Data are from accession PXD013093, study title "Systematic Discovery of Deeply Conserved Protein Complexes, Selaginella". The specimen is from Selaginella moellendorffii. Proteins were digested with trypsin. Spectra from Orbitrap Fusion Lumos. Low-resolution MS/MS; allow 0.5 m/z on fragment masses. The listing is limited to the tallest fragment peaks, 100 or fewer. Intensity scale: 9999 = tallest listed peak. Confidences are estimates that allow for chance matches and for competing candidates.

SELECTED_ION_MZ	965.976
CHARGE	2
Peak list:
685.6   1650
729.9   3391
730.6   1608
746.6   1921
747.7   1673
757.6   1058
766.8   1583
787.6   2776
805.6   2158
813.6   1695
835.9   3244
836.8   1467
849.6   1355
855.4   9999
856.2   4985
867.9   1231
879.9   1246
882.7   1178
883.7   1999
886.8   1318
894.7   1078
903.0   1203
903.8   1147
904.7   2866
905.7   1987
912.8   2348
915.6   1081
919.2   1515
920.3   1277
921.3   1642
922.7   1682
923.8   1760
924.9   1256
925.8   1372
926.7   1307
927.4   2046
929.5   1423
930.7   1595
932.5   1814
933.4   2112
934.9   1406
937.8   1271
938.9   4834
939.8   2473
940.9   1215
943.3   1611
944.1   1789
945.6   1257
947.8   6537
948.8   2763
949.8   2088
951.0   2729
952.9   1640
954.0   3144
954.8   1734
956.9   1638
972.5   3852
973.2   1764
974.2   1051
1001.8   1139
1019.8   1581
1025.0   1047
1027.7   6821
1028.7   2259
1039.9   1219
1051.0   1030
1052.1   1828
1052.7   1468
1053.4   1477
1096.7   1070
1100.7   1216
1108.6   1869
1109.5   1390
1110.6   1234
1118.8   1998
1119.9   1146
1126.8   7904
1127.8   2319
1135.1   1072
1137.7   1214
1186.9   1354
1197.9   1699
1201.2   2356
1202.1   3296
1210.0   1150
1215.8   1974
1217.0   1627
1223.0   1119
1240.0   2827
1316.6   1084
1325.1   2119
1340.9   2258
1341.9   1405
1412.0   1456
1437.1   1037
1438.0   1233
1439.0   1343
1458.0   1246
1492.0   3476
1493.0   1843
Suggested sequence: VADYAATLVDVQYM(ox)DIK - 99%
Modifications: oxidation on M14
Calculated mass: 1929.9394 Da
Matched intensity: 23%
Order not fixed by the main ion series: V1-A5, T7-L8, Y13-K17
Peaks accounted for: 1126.8 is y9; 1027.7 is y8; 904.7 is b9; 787.6 is b8-H2O; 912.8 is y7; 1127.8 is y9 M+1; 1028.7 is y8 M+1; 1340.9 is y11; 805.6 is b8; 1118.8 is b11; 905.7 is b9 M+1; 813.6 is y6; 685.6 is y5; 1019.8 is b10; 1412.0 is y12; 1341.9 is y11 M+1; 1119.9 is b11 M+1; 1001.8 is b10-H2O; 894.7 is y7-H2O